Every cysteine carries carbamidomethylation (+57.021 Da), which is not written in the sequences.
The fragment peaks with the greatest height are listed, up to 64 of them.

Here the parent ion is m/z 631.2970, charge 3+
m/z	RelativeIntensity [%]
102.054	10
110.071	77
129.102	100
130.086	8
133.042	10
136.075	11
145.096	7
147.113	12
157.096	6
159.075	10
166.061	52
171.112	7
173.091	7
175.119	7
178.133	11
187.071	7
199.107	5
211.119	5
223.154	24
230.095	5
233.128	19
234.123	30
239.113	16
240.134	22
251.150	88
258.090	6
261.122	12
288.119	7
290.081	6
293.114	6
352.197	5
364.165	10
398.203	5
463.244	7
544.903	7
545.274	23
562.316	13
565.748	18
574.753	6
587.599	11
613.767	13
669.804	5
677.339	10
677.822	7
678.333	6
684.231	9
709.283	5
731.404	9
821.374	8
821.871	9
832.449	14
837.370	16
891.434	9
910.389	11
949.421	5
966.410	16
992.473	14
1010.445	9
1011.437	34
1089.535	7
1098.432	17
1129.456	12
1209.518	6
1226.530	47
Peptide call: IHTGEKPYECDVCRK, near certain, 99%
Elemental formula: C79H126N24O26S2; Monoisotopic mass: 1890.8717 Da
What each peak is: 147.113 -> y1; 463.244 -> y3; 562.316 -> y4; 677.339 -> y5; 837.370 -> y6; 966.410 -> y7; 1226.530 -> y9; 613.767 -> y9++; 821.374 -> y13++; 251.150 -> b2; 352.197 -> b3; 129.102 -> y1-H2O; 130.086 -> y1-NH3; 223.154 -> a2; 288.119 -> int. TGE; 102.054 -> imm. E; 110.071 -> imm. H; 133.042 -> imm. C(cam); 136.075 -> imm. Y; 821.871 -> y13++ M+1

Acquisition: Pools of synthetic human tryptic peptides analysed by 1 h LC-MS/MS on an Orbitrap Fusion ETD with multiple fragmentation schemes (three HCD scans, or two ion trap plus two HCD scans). Sample conditions: run type: standard. Fragmentation used: HCD. The peptides are synthetic standards.